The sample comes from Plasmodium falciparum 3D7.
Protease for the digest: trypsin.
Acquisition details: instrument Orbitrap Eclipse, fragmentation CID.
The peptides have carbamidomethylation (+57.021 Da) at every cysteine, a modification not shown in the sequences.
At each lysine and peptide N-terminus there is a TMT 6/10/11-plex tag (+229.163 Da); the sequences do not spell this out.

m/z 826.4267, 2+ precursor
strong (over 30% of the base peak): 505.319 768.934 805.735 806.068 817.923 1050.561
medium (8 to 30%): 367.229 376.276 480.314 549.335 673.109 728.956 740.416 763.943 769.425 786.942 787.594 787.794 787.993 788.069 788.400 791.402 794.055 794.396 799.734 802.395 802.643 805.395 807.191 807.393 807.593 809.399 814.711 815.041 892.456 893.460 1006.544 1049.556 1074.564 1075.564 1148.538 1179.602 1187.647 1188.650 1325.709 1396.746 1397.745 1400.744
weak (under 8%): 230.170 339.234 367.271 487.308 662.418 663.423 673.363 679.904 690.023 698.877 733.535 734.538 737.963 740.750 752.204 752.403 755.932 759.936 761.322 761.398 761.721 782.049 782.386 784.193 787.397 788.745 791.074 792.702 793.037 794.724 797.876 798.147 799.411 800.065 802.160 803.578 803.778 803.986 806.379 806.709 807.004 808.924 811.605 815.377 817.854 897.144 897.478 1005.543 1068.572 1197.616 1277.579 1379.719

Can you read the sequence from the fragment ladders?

The 2+ precursor at m/z 826.4267 corresponds to a neutral mass of 1650.839 Da.

Reading the y ions from the C-terminus, with water plus a proton (19.018) as the start:
y1 376.276: +357.258 = K(+229.16)
y2 505.319: +129.043 = E
y? 892.456: +387.137 = an unresolved gap
y? 1005.543: +113.087 = L/I
Difference between MH+ and the last y ion: 646.30 = an unresolved gap

b series (read from the N-terminus; start 1.007, a proton):
b1 367.229: +366.222 = H with the terminal +229.16
b2 480.314: +113.085 = L/I

Between the cleavages of b 480.314 and y 1005.543, by the precursor mass: 167.00 = S(+79.97)

Putting the steps together: HLS[Phospho]L<gap 387.137>EK. This is not a full sequence. L is written for L/I.

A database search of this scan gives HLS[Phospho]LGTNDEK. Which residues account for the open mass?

GTND weighs 387.139, for the gap of 387.137.
Its calculated mass is 1650.838 Da, and the precursor gives 1650.839.

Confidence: 0.99
Annotated peaks: tag ion (230.17) | a1 (339.23) | b1 (367.23) | y1 (376.28) | b2 (480.31) | y2-H2O (487.31) | y2 (505.32) | b3-H3PO4 (549.34) | b4-H3PO4 (662.42) | b5-H2O (799.41) | y6 (892.46) | y6 iso1 (893.46) | y7 (1005.54) | b8-H3PO4 (1049.56) | y8-H3PO4 (1074.56) | y9-H3PO4 (1187.65)